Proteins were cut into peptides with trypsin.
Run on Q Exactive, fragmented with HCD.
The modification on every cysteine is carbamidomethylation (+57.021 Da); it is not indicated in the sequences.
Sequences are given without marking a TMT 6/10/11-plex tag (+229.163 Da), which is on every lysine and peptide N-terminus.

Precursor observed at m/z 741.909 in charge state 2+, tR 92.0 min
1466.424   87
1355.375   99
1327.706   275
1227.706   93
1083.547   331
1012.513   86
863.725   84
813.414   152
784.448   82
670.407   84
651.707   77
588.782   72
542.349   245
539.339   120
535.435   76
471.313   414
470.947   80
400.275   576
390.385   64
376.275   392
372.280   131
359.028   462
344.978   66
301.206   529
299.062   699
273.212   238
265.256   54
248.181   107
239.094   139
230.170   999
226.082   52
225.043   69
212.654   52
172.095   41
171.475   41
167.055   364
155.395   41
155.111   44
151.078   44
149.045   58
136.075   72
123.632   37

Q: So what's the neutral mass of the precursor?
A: First m/z − 1.00728, then × 2: 1481.803 Da.

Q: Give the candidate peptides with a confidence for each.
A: AVAAQNCYK (99%)

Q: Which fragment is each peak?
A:
- intact tag, 230.170
- b2, 400.275
- b1, 301.206
- b3, 471.313
- y1, 376.275
- y7, 1083.547
- b4, 542.349
- a1, 273.212
- y4, 813.414
- a2, 372.280
- y2, 539.339
- y6, 1012.513
- b5, 670.407
- b6, 784.448
- Y immonium, 136.075

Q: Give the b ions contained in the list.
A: b1, b2, b3, b4, b5 and b6.